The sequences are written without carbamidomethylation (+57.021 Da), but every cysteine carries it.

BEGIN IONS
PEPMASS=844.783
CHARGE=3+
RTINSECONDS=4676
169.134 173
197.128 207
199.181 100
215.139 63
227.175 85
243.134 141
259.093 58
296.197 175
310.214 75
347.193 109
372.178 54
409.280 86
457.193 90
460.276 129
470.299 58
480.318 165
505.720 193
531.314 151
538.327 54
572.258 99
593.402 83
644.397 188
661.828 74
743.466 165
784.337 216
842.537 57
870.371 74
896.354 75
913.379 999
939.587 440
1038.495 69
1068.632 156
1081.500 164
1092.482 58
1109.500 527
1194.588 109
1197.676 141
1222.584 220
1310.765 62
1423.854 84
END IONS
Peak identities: y3+ +AEK = 347.193 | y4+ +L = 460.276 | y5+ +A = 531.314 | y6+ +L = 644.397 | y7+ +V = 743.466 | y8+ +V = 842.537 | y9+ +P = 939.587 | y9++ = 470.299 | y10+ +E = 1068.632 | y11+ +E = 1197.676 | y12+ +L = 1310.765 | b4+ = 572.258 | b6+ +PD = 784.337 | b7+ +E = 913.379 | b7++ = 457.193 | b8++ +P = 505.720 | b9+ +V = 1109.500 | b10+ +L = 1222.584 | b7-NH3+ = 896.354 | b9-NH3+ = 1092.482 | a9+ = 1081.500 | a10+ = 1194.588 | internal-PV-CO = 169.134 | internal-PV = 197.128 | internal-LL-CO = 199.181 | internal-LE-CO = 215.139 | internal-LL = 227.175 | internal-LE = 243.134 | internal-EE = 259.093 | internal-PVV = 296.197 | internal-PVL = 310.214 | internal-LEE = 372.178 | internal-PVVL = 409.280 | internal-PVVLA = 480.318 | internal-PVVLAL = 593.402
Peptide matches: {"[Carbamyl]-AWRDPDEPVLLEEPVVLALAEK": 0.99}
Modified residues: carbamylation on the N-terminus; Chemical formula: C115H182N28O36; Backbone bonds with an ion: 15 of 21; Protein match: Aldo-keto reductase family 1 member A1 (AKR1A1, P14550); Taxon: Homo sapiens; Observed mass: 2531.327 Da; Order not fixed by the main ion series: A1-D4, P5-D6, A20-K22

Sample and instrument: The specimen is from Homo sapiens. Sample details: clinical group: histologically normal; time: adult; material: CD4+ T cells; extract: basic reversed-phase peptide fractionation; method: basic reversed-phase fractionation, LTQ Orbitrap Elite; fraction: 08. Protease for the digest: trypsin. These are HCD spectra.